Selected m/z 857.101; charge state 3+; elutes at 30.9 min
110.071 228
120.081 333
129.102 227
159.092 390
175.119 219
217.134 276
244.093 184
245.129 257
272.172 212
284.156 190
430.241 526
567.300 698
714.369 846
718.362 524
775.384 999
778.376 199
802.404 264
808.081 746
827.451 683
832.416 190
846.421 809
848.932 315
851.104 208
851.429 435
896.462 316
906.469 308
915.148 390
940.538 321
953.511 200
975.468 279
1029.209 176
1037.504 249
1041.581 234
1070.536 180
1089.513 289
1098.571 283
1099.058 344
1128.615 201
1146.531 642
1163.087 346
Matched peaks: 175.119 y1 +R, 272.172 y2 +P, 430.241 y4 +GT, 567.300 y5 +H, 284.156 y5(2+), 714.369 y6 +F, 827.451 y7 +L, 940.538 y8 +L, 1041.581 y9 +T, 1128.615 y10 +S, 832.416 y15(2+), 896.462 y16(2+) +K, 1098.571 y20(2+), 1163.087 y21(2+) +E, 808.081 y22(3+) +P, 245.129 b2 +FP, 778.376 b7, 906.469 b8 +K, 1070.536 b19(2+), 217.134 a2, 851.104 prec-18(3+), 851.429 prec-17(3+), 110.071 immonium H, 120.081 immonium F
Peptide matches:
1. FPEGSFIKYNSGNSTLLFHGTPR - 99%
Modified residues: none
Elemental formula: C118H173N31O34
Calculated monoisotopic mass: 2568.2761 Da
Matched intensity: 57%
Protein: Type II and III secretion system protein (Amuc_1638, B2UM14)
Protein positions: 418-440
Precursor neutral mass: 2568.281 Da
Order not fixed by the main ion series: G4-I7, Y9-N13, G20-T21
Likely also present: NKNHPCVIMWSLGNEAGPGQNFR, 3+, precursor 857.08. Ions: 718.362 y6, 775.384 y7, 846.421 y8, 975.468 y9, 1037.504 b9, 1089.513 y10, 1146.531 y11

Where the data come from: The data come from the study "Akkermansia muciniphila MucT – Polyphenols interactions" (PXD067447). The sample under study is from Akkermansia muciniphila ATCC BAA-835. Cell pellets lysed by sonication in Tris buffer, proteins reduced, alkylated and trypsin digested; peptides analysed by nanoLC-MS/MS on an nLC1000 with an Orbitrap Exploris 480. Experimental condition: strain: MucT (ATCC BAA-835); material: cells; medium: basal medium; treatment: vehicle control; time: 12 h. Digestion was done with trypsin. These are HCD spectra acquired on Orbitrap Exploris 480.